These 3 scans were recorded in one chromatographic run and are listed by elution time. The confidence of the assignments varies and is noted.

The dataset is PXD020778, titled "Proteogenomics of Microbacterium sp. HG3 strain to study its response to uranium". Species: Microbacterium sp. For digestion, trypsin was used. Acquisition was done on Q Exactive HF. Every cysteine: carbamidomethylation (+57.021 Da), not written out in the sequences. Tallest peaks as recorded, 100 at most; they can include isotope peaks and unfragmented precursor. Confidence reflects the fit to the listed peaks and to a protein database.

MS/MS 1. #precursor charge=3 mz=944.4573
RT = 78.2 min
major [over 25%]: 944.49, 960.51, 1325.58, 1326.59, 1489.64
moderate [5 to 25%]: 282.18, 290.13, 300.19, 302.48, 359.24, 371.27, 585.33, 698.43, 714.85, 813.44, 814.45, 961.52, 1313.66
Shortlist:
* WMQETSDRAVAELGASHFDIPEAIR picked at isotope +2 | weak
* WMQ[+0.9840]ETSDRAVAELGASHFDIPEAIR picked at isotope +1 | very weak
The 1 Da shift has two readings: isotope or deamidation.
Measured neutral mass: 2830.350 Da (M+2 peak)
Peak labels for the first candidate: y3 359.24 | y5 585.33 | y6 698.43 | y7 813.44 | y8 960.51 | a2 290.13 | y7 isotope 814.45 | y8 isotope 961.52

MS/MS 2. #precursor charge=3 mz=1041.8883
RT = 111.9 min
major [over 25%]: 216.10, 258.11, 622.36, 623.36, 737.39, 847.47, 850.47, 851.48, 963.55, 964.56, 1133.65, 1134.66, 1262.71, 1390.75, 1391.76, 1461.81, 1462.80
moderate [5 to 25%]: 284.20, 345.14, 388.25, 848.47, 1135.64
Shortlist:
* KKFSDQIAADVSQELAEQGLILDSFQIK picked at isotope +2 | strong
PTMs: none
Measured neutral mass: 3122.643 Da (M+2 peak)
Order not fixed by the main ion series: K1-I7, A8-L15, E17-Q18, G19-L20, S24-F25, Q26-K28
Peak labels: y3 388.25 | y5 622.36 | y6 737.39 | y7 850.47 | y8 963.55 | y10 1133.65 | y12 1390.75 | y13 1461.81 | b7 847.47 | int SQ 216.10 | int QE 258.11 | int GLI 284.20 | int SQE 345.14 | y5 isotope 623.36 | b7 isotope 848.47 | y7 isotope 851.48 | y8 isotope 964.56 | y10 isotope 1134.66 | y12 isotope 1391.76

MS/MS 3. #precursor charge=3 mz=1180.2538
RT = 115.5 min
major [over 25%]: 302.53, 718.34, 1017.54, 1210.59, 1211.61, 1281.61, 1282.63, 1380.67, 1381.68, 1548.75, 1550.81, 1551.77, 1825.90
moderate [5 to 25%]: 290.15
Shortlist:
* RELFGDLSVLDTSDYLYGLVAGQEHQVEIDR picked at isotope +1 | strong
PTMs: none
Measured neutral mass: 3537.740 Da (M+1 peak)
Order not fixed by the main ion series: R1-D6, L7-V9, L10-D14, Y15-Y17, G18-L19, G22-I29, D30-R31
Peak labels: y2 290.15 | y10 1210.59 | y11 1281.61 | y12 1380.67 | y14 1550.81 | b6 718.34 | b9 1017.54 | b14 1548.75 | y12 isotope 1381.68